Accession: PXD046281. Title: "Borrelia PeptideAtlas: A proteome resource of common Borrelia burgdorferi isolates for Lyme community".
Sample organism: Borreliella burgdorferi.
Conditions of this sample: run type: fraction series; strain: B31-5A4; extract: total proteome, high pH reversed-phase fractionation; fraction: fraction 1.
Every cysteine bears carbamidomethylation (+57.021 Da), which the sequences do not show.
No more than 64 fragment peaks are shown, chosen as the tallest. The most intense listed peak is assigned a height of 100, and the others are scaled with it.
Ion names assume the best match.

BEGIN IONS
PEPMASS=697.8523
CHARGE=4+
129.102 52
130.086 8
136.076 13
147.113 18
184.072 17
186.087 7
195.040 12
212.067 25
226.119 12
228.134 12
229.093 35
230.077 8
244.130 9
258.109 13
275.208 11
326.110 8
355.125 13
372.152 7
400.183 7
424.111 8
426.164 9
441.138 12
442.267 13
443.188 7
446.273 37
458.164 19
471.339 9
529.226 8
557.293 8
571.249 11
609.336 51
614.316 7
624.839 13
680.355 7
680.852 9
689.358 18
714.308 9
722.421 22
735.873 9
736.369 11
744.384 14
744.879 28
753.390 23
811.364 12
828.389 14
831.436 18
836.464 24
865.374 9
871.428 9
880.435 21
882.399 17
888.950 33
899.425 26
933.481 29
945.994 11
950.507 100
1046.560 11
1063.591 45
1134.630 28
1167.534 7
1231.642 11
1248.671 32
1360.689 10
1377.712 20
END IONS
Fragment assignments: 147.113 y1 +K, 275.208 y2 +K, 446.273 y4 +GN, 609.336 y5 +Y, 722.421 y6 +L, 836.464 y7 +N, 950.507 y8 +N, 1063.591 y9 +I, 1134.630 y10 +A, 1248.671 y11 +N, 624.839 y11^2, 1377.712 y12 +E, 689.358 y12^2, 753.390 y13^2 +Q, 831.436 y15^2 +GV, 888.950 y16^2 +N(deam), 229.093 b2 +NN, 458.164 b4 +ND, 571.249 b5 +I, 828.389 b7 +KE, 899.425 b8 +A, 129.102 y1-18, 130.086 y1-17, 933.481 y8-17, 1046.560 y9-17, 1231.642 y11-17, 1360.689 y12-17, 680.355 y12-18^2, 680.852 y12-17^2, 744.384 y13-18^2, 744.879 y13-17^2, 880.435 y16-17^2, 212.067 b2-17, 326.110 b3-17, 441.138 b4-17, 811.364 b7-17, 882.399 b8-17, 1167.534 b11-17, 871.428 a8, 186.087 internal NA, 228.134 internal VQ, 230.077 internal ND, 258.109 internal QE, 372.152 internal QEN, 400.183 internal N(deam)GVQ, 442.267 internal IKEA, 443.188 internal QENA, 136.076 immonium Y
Peptide: NNNDIKEALN(deam)GVQENAINNLYGNKK
Match confidence: 0.99
Chemical formula: C117H190N36O43; Calculated monoisotopic mass: 2787.3787 Da; Cleavages seen: 19 of 24